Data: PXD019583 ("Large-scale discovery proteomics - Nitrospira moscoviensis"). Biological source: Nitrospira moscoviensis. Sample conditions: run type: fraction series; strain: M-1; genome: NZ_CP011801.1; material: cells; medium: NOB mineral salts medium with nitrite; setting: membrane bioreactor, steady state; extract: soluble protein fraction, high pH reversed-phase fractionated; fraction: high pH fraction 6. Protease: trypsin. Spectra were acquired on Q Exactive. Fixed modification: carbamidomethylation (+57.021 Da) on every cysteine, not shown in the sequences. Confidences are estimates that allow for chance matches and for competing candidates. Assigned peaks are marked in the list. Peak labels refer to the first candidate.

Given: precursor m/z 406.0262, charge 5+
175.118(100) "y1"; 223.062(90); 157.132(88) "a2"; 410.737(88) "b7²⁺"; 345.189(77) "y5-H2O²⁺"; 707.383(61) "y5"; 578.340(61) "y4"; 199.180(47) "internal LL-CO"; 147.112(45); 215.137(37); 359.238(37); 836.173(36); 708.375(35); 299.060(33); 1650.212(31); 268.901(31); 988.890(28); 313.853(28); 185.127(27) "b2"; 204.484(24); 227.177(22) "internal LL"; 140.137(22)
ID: ALLKEHQIDSAIEQFKR, probability 0.90
Elemental formula: C90H148N26O27
Calculated mass: 2025.1007 Da
Error: -3.0 ppm
Bond coverage: 5 of 16
Protein match: Putative General secretion pathway protein D (NITMOv2_3369, A0A0K2GFN2)
Location: 89-105
Order taken from the database: A1-L2, L3-Q7, I8-I12, Q14-K16